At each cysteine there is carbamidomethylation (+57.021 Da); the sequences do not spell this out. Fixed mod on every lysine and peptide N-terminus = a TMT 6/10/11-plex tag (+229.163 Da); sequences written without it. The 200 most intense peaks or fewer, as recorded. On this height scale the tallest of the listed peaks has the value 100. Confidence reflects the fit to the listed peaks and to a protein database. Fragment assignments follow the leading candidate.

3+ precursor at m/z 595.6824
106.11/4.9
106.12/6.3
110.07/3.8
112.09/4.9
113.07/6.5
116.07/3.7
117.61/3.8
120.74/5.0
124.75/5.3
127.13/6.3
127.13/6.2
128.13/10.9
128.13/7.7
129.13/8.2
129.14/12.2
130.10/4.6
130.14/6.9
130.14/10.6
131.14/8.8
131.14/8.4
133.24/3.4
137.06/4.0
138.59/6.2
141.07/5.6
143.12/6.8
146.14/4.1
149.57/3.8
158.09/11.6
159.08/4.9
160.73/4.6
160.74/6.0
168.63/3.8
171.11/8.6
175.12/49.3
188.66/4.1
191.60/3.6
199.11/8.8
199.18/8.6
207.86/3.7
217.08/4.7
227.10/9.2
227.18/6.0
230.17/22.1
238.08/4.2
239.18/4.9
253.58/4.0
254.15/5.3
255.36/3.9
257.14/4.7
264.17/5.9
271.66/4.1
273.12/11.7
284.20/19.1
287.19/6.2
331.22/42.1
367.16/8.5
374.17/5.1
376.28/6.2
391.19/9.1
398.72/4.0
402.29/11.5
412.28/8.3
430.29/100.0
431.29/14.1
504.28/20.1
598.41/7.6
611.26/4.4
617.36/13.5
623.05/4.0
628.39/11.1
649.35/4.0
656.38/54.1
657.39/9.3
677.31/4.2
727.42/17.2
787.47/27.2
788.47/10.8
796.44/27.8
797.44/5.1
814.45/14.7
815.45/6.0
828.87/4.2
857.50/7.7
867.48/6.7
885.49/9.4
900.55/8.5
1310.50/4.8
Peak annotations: 175.12 [y1 +R]; 391.19 [y3 +TD]; 504.28 [y4 +L]; 617.36 [y5 +I]; 787.47 [y7 +GL]; 900.55 [y8 +L]; 331.22 [b1 +T]; 430.29 [b2 +V]; 656.38 [b4 +PE]; 727.42 [b5 +A]; 814.45 [b6 +S]; 885.49 [b7 +A]; 158.09 [y1-NH3]; 273.12 [y2-NH3]; 137.06 [y2-NH3++]; 374.17 [y3-NH3]; 412.28 [b2-H2O]; 796.44 [b6-H2O]; 867.48 [b7-H2O]; 402.29 [a2]; 628.39 [a4]; 857.50 [a7]; 141.07 [AS-H2O internal]; 143.12 [LG-CO internal]; 159.08 [AS internal]; 171.11 [LG internal]; 199.11 [PE-CO internal]; 199.18 [LI-CO internal]; 217.08 [TD internal]; 227.10 [PE internal]; 227.18 [LI internal]; 284.20 [LGL internal]; 112.09 [R-NH3 immonium]; 230.17 [intact tag]; 127.13 [reporter]; 127.13 [reporter]; 128.13 [reporter]; 128.13 [reporter]; 129.13 [reporter]; 129.14 [reporter]; 130.14 [reporter]; 130.14 [reporter]; 131.14 [reporter]; 131.14 [reporter]; 431.29 [b2 isotope]; 657.39 [b4 isotope]; 788.47 [y7 isotope]; 797.44 [b6-H2O isotope]; 815.45 [b6 isotope]
Proposed sequence: TVPEASALGLILTDR
How sure: firm
Lower-ranked matches: none found
PTMs: only the fixed ones
Molecular formula: C76[13C]4H138N19[15N]O25
Monoisotopic mass: 1784.0247 Da
Error: +0.4 ppm
Intensity explained: 80%
Bond coverage: 11 of 14
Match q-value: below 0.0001
Residues whose order the peaks leave open: P3-E4, G9-L10, T13-D14

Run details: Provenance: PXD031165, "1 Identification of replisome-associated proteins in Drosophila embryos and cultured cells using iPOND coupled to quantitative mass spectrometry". Taxon: Drosophila melanogaster. Sample conditions: material: whole embryos; time: 3-5 h after egg laying (post-MZT); extract: iPOND streptavidin pull-down of EdU-labelled nascent chromatin; multiplexed conditions: EdU pulse and thymidine chase replicates. Enzyme: trypsin. The fragmentation method was HCD.